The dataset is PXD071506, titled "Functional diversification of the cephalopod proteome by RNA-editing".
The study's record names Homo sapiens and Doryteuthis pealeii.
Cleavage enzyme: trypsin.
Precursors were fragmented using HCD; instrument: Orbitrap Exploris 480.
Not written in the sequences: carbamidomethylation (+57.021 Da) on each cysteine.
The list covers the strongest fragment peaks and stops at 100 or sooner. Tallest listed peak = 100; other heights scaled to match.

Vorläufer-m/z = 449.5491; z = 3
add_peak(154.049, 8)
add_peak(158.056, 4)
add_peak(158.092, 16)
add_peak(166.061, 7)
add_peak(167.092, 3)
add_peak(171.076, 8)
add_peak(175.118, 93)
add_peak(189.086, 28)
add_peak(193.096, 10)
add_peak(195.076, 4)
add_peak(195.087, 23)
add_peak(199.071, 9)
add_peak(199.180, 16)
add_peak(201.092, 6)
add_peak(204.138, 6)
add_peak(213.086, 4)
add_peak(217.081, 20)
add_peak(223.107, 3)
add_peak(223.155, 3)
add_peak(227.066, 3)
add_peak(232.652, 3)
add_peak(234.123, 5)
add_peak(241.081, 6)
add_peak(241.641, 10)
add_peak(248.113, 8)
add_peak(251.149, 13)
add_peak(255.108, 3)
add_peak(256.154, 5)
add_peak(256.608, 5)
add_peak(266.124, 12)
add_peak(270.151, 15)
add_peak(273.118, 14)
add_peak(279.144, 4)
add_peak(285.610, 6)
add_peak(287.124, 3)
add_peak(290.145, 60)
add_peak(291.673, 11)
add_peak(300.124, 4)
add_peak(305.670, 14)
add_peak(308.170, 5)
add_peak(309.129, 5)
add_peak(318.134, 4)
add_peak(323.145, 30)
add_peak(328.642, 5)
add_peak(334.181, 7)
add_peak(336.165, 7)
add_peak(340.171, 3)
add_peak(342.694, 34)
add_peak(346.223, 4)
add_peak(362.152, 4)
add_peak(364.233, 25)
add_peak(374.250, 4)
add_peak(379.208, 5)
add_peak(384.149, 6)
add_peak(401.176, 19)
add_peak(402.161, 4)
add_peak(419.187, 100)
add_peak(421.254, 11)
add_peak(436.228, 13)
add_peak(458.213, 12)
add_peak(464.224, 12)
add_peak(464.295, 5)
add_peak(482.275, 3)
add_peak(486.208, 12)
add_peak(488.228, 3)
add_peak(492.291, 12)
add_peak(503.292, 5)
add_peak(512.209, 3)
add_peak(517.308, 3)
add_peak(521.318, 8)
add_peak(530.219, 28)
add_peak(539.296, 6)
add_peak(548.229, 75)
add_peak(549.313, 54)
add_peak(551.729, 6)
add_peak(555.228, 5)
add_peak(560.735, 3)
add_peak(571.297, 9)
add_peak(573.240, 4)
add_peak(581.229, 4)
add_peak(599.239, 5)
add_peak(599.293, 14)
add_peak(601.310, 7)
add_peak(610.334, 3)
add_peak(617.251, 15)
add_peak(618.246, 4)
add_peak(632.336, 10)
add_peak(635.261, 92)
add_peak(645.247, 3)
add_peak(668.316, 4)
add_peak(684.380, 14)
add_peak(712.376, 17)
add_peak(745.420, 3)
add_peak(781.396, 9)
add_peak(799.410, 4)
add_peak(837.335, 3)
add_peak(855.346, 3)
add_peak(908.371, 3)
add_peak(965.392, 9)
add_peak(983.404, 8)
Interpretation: IIHGAGYSEEDR (prob. 99%)
PTMs: none; Chemical formula: C57H87N17O21; Calculated monoisotopic mass: 1345.6262 Da; Precursor mass error: -0.6 ppm; Matched intensity: 71%; Cleavages seen: 10 of 11; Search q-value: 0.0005
Interpreted peaks:
158.092,y1-NH3
167.092,int HG-CO
175.118,y1
189.086,int SE-CO
195.087,int HG
199.071,int SE-H2O
199.180,a2
201.092,y3-H2O²⁺
217.081,int SE
223.155,int IH-CO
251.149,int IH
266.124,int HGA
273.118,y2-NH3
290.145,y2
308.170,int IHG
309.129,y5-H2O²⁺
318.134,y5²⁺
323.145,int HGAG
346.223,b3-H2O
364.233,b3
379.208,int IHGA
401.176,y3-H2O
402.161,y3-NH3
419.187,y3
421.254,b4
464.295,a5
492.291,b5
521.318,a6
530.219,y4-H2O
548.229,y4
549.313,b6
551.729,y10-H2O²⁺
560.735,y10²⁺
617.251,y5-H2O
635.261,y5
684.380,a7
712.376,b7
781.396,b8-H2O
799.410,b8
837.335,y7-H2O
855.346,y7
908.371,y8-H2O
965.392,y9-H2O
983.404,y9